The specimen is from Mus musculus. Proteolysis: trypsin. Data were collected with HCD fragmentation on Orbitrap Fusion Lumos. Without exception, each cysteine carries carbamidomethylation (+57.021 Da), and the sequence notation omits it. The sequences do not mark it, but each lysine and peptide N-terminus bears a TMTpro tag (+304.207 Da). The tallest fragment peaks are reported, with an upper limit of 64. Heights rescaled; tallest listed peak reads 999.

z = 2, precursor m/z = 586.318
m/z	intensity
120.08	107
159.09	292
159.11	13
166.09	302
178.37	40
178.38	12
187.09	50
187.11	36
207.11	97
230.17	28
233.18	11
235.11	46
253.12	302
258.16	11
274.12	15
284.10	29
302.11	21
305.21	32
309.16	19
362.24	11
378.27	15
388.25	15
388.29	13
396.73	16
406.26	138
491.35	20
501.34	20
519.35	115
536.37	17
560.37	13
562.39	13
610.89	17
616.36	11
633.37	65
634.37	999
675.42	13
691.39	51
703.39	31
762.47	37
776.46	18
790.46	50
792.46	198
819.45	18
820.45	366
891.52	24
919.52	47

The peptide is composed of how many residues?
A total of 7 residues.

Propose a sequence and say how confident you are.
TIDWVSF
Certainty: 0.99

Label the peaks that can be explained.
y1 (166.09) | y2 (253.12) | b1 (406.26) | b2 (519.35) | b3 (634.37) | b4 (820.45) | b5 (919.52) | y2-H2O (235.11) | b2-H2O (501.34) | b3-H2O (616.36) | a1 (378.27) | a2 (491.35) | a4 (792.46) | a5 (891.52) | internal VS-CO (159.11) | internal VS (187.11) | internal DW-CO (274.12) | internal DW (302.11) | imm F (120.08) | imm W (159.09) | whole tag (305.21)

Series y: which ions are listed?
y1 and y2.

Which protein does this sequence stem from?
ATP synthase peripheral stalk subunit d, mitochondrial (Atp5pd, Q9DCX2), residues 10 to 16.

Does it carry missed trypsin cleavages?
No missed cleavages.